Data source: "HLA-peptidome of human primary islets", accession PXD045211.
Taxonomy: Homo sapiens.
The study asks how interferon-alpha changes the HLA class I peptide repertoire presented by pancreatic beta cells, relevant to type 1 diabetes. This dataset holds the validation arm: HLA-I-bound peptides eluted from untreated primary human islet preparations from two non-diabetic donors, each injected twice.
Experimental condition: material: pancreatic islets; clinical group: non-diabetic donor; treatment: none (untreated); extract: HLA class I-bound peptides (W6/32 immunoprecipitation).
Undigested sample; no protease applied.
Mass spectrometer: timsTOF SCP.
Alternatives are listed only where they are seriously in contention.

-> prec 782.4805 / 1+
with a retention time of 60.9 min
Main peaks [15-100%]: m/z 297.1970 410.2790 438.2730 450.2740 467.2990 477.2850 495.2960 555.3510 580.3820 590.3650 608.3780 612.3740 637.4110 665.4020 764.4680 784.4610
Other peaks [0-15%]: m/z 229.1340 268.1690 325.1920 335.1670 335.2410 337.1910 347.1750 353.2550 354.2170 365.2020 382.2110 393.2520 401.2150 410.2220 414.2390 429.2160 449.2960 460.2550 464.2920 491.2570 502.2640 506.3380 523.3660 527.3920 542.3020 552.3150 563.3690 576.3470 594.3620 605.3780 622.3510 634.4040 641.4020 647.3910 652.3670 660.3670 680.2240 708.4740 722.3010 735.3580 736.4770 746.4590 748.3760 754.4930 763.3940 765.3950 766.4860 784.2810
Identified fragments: 268.1690 (LGP internal), 297.1970 (a4), 325.1920 (b4), 354.2170 (a5), 382.2110 (b5), 438.2730 (PGLLG internal), 467.2990 (a6), 477.2850 (b6-H2O), 495.2960 (b6), 555.3510 (y6), 580.3820 (a7), 590.3650 (b7-H2O), 608.3780 (b7), 612.3740 (y7), 637.4110 (a8), 647.3910 (b8-H2O), 665.4020 (b8), 764.4680 (precursor-H2O)
Suggested sequence: GLGPGLLGV
Certainty: 98%
Mods: none
Calculated monoisotopic mass: 781.4698 Da
Error: +4.4 ppm
Bonds covered: 7 of 8
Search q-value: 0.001
Protein's organism: Homo sapiens